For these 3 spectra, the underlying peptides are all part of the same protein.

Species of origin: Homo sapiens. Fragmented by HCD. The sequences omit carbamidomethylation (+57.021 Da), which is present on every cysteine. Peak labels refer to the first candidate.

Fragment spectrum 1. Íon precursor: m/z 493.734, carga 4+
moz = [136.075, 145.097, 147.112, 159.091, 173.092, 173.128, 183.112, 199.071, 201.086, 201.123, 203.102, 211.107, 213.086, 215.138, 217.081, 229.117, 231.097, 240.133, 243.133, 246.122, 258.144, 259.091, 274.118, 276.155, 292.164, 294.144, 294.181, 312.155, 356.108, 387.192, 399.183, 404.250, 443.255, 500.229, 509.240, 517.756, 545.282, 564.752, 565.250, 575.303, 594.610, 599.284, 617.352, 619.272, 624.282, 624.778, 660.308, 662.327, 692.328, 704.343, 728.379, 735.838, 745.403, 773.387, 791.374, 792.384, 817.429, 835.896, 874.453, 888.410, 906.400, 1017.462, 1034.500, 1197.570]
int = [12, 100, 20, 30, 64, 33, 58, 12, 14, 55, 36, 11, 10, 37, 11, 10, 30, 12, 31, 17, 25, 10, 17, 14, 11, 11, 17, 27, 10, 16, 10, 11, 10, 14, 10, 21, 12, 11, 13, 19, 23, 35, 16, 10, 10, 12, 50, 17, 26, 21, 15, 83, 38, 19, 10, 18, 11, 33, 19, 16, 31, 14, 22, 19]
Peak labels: y1 +K = 147.112 | y2 +E = 276.155 | y3 +K = 404.250 | y5 +EE = 662.327 | y6 +E = 791.374 | y7 +D = 906.400 | y8 +K = 1034.500 | y8^2 = 517.756 | y9 +Y = 1197.570 | y9^2 = 599.284 | y10^2 +W = 692.328 | y11^2 +S = 735.838 | y12^2 +L = 792.384 | y13^2 +S = 835.896 | b2 +TA = 173.092 | y2-H2O = 258.144 | y6-H2O^2 = 387.192 | y8-NH3 = 1017.462 | y8-NH3^2 = 509.240 | a2 = 145.097 | int. SL-CO = 173.128 | int. SL-H2O = 183.112 | int. ES-H2O = 199.071 | int. AE = 201.086 | int. SL = 201.123 | int. ES = 217.081 | int. EE-CO = 231.097 | int. SW-CO = 246.122 | int. EE = 259.091 | int. SW = 274.118 | int. YK = 292.164 | immonium Y = 136.075 | immonium W = 159.091
Sequences that fit:
- TAESLSWYKDEEEKEK (confidence 0.99)

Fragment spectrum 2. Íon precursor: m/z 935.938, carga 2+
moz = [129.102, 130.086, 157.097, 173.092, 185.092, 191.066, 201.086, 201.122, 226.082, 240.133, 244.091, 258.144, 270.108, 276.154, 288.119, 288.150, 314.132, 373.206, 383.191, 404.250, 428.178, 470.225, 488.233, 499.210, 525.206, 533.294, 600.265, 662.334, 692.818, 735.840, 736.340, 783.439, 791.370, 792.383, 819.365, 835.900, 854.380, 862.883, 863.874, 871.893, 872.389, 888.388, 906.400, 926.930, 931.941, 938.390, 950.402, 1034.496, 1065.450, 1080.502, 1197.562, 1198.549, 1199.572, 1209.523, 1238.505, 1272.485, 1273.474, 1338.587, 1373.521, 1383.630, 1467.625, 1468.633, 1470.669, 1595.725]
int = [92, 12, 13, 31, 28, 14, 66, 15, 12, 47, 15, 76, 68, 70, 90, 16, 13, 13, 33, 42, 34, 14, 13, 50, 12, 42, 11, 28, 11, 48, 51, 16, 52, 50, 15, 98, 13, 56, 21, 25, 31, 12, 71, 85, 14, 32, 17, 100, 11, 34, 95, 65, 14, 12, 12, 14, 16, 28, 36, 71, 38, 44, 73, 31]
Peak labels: y2 +EK = 276.154 | y3 +K = 404.250 | y4 +E = 533.294 | y5 +E = 662.334 | y6 +E = 791.370 | y7 +D = 906.400 | y8 +K = 1034.496 | y9 +Y = 1197.562 | y10 +W = 1383.630 | y11 +S = 1470.669 | y11^2 = 735.840 | y12^2 +L = 792.383 | y13^2 +S = 835.900 | b2 +AE = 201.086 | b3 +S = 288.119 | b5 +LS = 488.233 | b9 = 1080.502 | b10 +E = 1209.523 | b11 +E = 1338.587 | b12 +E = 1467.625 | b13 +K = 1595.725 | b14^2 +E = 862.883 | y1-H2O = 129.102 | y1-NH3 = 130.086 | y2-H2O = 258.144 | y7-H2O = 888.388 | b3-H2O = 270.108 | b4-H2O = 383.191 | b5-H2O = 470.225 | b7-H2O = 819.365 | b14-NH3^2 = 854.380 | a2 = 173.092 | parent-H2O^2 = 926.930 | int. SL = 201.122 | y11^2 M+1 = 736.340 | b12 M+1 = 1468.633
Sequences that fit:
- AESLSWYKDEEEKEK (confidence 0.99)

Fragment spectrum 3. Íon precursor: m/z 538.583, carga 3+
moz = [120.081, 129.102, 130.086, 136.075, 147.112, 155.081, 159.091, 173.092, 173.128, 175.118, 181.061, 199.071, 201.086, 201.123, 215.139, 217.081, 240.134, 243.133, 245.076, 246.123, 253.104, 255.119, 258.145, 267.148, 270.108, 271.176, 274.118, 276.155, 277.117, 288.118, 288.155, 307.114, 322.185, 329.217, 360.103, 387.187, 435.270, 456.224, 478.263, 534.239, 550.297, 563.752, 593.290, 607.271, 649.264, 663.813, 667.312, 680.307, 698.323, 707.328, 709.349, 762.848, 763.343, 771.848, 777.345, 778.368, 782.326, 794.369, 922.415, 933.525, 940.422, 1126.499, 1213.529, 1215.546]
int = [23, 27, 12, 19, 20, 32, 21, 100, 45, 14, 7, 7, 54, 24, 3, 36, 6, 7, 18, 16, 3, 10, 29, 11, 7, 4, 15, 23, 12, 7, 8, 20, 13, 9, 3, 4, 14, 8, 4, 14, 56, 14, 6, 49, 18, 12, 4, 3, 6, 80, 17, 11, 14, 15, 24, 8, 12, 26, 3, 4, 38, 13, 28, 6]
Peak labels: y1 +K = 147.112 | y2 +E = 276.155 | y4 +EE = 534.239 | y5 +D = 649.264 | y7 +YK = 940.422 | y8 +W = 1126.499 | y8^2 = 563.752 | y9 +S = 1213.529 | y9^2 = 607.271 | y10^2 +L = 663.813 | y11^2 +S = 707.328 | y12^2 +E = 771.848 | b2 +AE = 201.086 | b3 +S = 288.118 | y1-H2O = 129.102 | y1-NH3 = 130.086 | y2-H2O = 258.145 | y3-H2O = 387.187 | y7-H2O = 922.415 | y11-H2O^2 = 698.323 | y12-H2O^2 = 762.848 | y12-NH3^2 = 763.343 | b3-H2O = 270.108 | a2 = 173.092 | int. SL-CO = 173.128 | int. ES-H2O = 199.071 | int. SL = 201.123 | int. ES = 217.081 | int. DE = 245.076 | int. SW-CO = 246.123 | int. SW = 274.118 | int. SLS = 288.155 | immonium Y = 136.075 | immonium W = 159.091
Sequences that fit:
- AESLSWYKDEEEK (confidence 0.99)

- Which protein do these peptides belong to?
  Dynamin-2 (DNM2, P50570).

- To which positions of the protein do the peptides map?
  TAESLSWYKDEEEKEK (546-561), AESLSWYKDEEEK (547-559), AESLSWYKDEEEKEK (547-561).

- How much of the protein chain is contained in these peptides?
  16 of 870 amino acid residues (2%).